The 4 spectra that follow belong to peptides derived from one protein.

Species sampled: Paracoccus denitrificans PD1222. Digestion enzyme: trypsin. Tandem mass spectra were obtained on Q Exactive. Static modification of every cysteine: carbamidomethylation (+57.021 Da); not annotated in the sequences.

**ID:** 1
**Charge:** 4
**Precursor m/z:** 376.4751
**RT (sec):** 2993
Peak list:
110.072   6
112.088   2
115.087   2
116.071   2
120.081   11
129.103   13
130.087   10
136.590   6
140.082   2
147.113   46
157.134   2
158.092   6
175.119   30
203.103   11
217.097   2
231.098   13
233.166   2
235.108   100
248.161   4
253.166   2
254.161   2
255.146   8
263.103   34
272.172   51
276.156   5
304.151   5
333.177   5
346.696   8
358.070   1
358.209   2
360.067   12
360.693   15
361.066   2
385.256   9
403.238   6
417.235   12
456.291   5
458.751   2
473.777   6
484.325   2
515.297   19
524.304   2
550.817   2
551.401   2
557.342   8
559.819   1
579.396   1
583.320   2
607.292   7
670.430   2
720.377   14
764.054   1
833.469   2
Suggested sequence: ISRPEHLLTALPR, probability 99%
Assigned peaks: 272.172 [y2]; 175.119 [y1]; 515.297 [b9-H2O(2+)]; 360.693 [b6(2+)]; 720.377 [b6]; 417.235 [b7(2+)]; 385.256 [y3]; 557.342 [y5]; 255.146 [y2-NH3]; 136.590 [y2(2+)]; 473.777 [b8(2+)]; 110.072 [imm H]; 158.092 [y1-NH3]; 456.291 [y4]; 833.469 [b7]; 112.088 [imm R-NH3]; 670.430 [y6]; 550.817 [b10-H2O(2+)]; 254.161 [y2-H2O]; 524.304 [b9(2+)]; 583.320 [b5]; 559.819 [b10(2+)]

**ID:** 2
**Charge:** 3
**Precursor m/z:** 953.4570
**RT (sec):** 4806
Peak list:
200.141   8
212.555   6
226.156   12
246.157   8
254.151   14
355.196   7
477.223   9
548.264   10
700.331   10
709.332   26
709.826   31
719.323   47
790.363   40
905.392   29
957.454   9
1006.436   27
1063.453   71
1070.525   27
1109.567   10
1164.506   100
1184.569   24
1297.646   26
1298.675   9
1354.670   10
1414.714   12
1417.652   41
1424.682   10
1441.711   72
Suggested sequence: GAIDWREELNLGSPGVTGTDAGNAACAR, probability 99%
Assigned peaks: 1164.506 [y12]; 1441.711 [b13]; 1063.453 [y11]; 719.323 [y7]; 1417.652 [y15]; 790.363 [y8]; 905.392 [y9]; 1006.436 [y10]; 1070.525 [b9]; 1297.646 [b11]; 709.332 [y15(2+)]; 1184.569 [b10]; 254.151 [internal PGV]; 700.331 [y15-H2O(2+)]; 1354.670 [b12]; 548.264 [y5]; 1424.682 [b13-NH3]; 477.223 [y4]; 957.454 [b8]; 246.157 [y2]; 355.196 [internal LGSP]

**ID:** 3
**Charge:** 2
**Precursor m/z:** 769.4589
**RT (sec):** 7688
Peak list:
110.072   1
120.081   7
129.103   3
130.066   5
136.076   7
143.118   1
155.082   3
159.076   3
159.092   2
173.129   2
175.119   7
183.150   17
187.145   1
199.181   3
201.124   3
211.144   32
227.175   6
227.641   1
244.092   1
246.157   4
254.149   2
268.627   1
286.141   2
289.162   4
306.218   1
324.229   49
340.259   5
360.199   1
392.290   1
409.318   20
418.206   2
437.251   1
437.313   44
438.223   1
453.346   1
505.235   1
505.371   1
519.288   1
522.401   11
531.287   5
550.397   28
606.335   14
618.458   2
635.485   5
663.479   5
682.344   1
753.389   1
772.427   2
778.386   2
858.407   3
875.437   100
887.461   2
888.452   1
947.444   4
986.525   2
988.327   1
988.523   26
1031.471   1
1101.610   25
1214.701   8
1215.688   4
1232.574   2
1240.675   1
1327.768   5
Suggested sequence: LPLLLIPGDVFANR, probability 99%
Assigned peaks: 875.437 [y8]; 324.229 [b3]; 437.313 [b4]; 211.144 [b2]; 550.397 [b5]; 988.523 [y9]; 1101.610 [y10]; 409.318 [a4]; 183.150 [a2]; 606.335 [y5]; 522.401 [a5]; 1214.701 [y11]; 120.081 [imm F]; 175.119 [y1]; 227.175 [internal LL]; 663.479 [b6]; 1327.768 [y12]; 635.485 [a6]; 340.259 [internal LLL]; 289.162 [y2]; 858.407 [y8-NH3]; 155.082 [internal PG]; 199.181 [internal LL-CO]; 778.386 [y7]; 453.346 [internal LLLI]; 360.199 [y3]; 306.218 [b3-H2O]; 438.223 [y8(2+)]

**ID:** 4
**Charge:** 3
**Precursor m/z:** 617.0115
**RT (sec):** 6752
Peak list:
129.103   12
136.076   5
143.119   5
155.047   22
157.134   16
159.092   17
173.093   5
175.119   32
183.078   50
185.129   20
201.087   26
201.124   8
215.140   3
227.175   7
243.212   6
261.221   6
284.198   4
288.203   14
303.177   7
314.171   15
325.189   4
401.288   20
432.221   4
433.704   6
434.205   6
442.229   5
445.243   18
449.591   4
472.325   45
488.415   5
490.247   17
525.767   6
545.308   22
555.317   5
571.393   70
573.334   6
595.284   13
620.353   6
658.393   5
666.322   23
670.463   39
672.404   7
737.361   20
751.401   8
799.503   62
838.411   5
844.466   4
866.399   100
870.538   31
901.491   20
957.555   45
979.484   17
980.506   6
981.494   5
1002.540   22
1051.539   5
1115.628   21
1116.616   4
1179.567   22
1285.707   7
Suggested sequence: RPEPDAAELAEVVALIR, probability 99%
Assigned peaks: 866.399 [b8]; 571.393 [y5]; 799.503 [y7]; 183.078 [internal AE-H2O]; 472.325 [y4]; 670.463 [y6]; 175.119 [y1]; 870.538 [y8]; 201.087 [internal AE]; 666.322 [b6]; 1179.567 [b11]; 737.361 [b7]; 401.288 [y3]; 185.129 [internal LA]; 979.484 [b9]; 490.247 [b9(2+)]; 157.134 [internal LA-CO]; 314.171 [internal AEL]; 288.203 [y2]; 595.284 [b5]; 227.175 [internal LI]; 434.205 [b8(2+)+i]; 525.767 [b10(2+)]; 433.704 [b8(2+)]; 173.093 [internal AE-CO]; 838.411 [a8]; 284.198 [internal VAL]

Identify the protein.
3D-(3,5/4)-trihydroxycyclohexane-1,2-dione hydrolase (Pden_1675, A1B2M8).

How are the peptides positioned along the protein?
LPLLLIPGDVFANR (108-121), ISRPEHLLTALPR (154-166), RPEPDAAELAEVVALIR (209-225), GAIDWREELNLGSPGVTGTDAGNAACAR (266-293).

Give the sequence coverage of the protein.
12%, that is 72 of 609 residues.